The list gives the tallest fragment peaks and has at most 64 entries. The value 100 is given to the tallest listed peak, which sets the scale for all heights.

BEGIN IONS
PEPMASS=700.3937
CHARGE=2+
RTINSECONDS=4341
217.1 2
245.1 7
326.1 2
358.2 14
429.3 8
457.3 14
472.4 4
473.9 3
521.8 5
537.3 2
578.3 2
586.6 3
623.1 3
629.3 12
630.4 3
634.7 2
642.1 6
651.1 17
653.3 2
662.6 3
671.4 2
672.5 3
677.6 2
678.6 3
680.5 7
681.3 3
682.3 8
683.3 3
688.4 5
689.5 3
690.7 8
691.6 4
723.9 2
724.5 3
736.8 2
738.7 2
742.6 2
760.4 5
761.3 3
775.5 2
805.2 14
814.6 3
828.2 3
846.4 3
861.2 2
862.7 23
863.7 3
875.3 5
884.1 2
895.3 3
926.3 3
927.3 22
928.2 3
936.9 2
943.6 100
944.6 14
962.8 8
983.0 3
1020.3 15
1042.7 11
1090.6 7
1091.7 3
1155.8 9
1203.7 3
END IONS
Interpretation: MLIVPAIDIMAGR [99%]
Monoisotopic mass: 1398.7727 Da; Precursor error: +0.1 ppm; Matched intensity: 41%; Bonds covered: 6 of 12; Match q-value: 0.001; Precursor neutral mass: 1398.773 Da
Peak labels: 217.1 -> a2; 245.1 -> b2; 358.2 -> b3; 429.3 -> a4; 457.3 -> b4; 738.7 -> b7; 775.5 -> y7; 846.4 -> y8; 943.6 -> y9; 944.6 -> y9 13C; 1042.7 -> y10; 1155.8 -> y11

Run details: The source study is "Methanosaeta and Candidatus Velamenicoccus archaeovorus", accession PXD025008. Enzyme used for proteolysis: trypsin. The instrument was LTQ Orbitrap Velos, and the fragmentation method was CID. The fragment scans are low resolution (about ±0.5 m/z).